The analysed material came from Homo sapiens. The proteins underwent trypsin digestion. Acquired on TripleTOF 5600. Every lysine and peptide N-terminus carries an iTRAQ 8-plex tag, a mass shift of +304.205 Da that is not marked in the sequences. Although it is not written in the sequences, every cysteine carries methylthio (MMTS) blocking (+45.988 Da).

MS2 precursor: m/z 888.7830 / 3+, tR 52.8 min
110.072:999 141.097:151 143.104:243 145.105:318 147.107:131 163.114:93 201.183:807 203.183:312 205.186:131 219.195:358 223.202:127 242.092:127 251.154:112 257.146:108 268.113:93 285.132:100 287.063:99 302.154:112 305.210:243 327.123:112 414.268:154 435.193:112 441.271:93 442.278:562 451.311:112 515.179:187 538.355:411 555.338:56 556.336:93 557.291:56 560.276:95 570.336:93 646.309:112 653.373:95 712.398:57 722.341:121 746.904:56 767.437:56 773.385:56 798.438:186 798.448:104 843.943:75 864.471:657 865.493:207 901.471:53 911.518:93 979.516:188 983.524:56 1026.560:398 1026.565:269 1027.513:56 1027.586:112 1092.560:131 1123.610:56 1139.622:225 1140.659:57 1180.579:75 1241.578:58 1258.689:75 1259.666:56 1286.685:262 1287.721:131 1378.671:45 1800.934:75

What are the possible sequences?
{"HLNEIDLFHCIDPNDSK": "99%"}

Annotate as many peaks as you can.
imm(H)	110.072
intact tag	305.210
b1	442.278
y1	451.311
y2	538.355
y3	653.373
b9++	712.398
b4	798.438
y5	864.471
b5	911.518
y6	979.516
b6	1026.560
b7	1139.622
y8	1241.578
b8	1286.685

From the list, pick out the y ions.
y1, y2, y3, y5, y6 and y8.

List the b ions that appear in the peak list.
b1, b4, b5, b6, b7, b8 and b9.